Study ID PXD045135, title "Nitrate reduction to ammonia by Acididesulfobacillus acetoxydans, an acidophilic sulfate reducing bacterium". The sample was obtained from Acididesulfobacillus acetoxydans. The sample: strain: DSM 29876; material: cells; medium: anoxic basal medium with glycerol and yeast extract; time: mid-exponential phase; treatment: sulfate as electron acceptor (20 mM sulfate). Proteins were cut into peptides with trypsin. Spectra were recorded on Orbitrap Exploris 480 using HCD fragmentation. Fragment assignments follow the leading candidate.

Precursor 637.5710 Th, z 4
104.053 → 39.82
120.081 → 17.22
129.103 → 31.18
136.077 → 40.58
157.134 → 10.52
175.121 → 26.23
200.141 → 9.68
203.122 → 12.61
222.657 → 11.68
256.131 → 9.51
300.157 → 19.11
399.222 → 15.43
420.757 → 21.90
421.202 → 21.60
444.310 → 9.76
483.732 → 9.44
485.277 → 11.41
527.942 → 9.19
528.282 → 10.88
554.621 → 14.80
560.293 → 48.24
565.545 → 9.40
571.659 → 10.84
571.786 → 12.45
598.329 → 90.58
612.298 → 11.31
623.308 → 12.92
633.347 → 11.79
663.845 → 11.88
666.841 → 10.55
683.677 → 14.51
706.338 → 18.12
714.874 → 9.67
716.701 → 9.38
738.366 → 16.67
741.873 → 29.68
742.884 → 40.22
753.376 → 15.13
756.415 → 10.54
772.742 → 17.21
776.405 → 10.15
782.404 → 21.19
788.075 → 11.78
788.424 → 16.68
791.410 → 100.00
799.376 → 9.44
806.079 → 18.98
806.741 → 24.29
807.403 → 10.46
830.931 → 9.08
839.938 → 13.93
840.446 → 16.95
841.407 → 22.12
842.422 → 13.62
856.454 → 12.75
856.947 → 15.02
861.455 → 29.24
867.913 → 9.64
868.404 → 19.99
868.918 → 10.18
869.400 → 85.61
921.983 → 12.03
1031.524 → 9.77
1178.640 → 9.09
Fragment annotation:
| m/z | ion |
|---|---|
| 104.05 | immonium M |
| 120.08 | immonium F |
| 136.08 | immonium Y |
| 175.12 | y1+ |
| 222.66 | y3++ |
| 256.13 | int PGT |
| 300.16 | int IAD |
| 399.22 | y10+++ |
| 420.76 | y7++ |
| 444.31 | y3+ |
| 483.73 | b8++ |
| 485.28 | y8++ |
| 527.94 | y14+++ |
| 528.28 | y14+++ M+1 |
| 560.29 | y15+++ |
| 598.33 | y10++ |
| 663.85 | y11++ |
| 706.34 | b6+ |
| 742.88 | y13++ |
| 782.40 | y14-H2O++ |
| 791.41 | y14++ |
| 806.08 | y21+++ |
| 830.93 | y15-H2O++ |
| 839.94 | y15++ |
| 840.45 | y15++ M+1 |
| 841.41 | a7+ |
| 869.40 | b7+ |
Best candidate: MGFDRVYPPGTMPEEPIADLRR
How sure: 99%
Mods: none; Elemental formula: C112H175N31O33S2; Calculated monoisotopic mass: 2546.2410 Da; Bond coverage: 11 of 21; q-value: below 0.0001; Order not shown by the fragments: G2-V6, G10-T11, P13-E14, P16-D19, L20-R21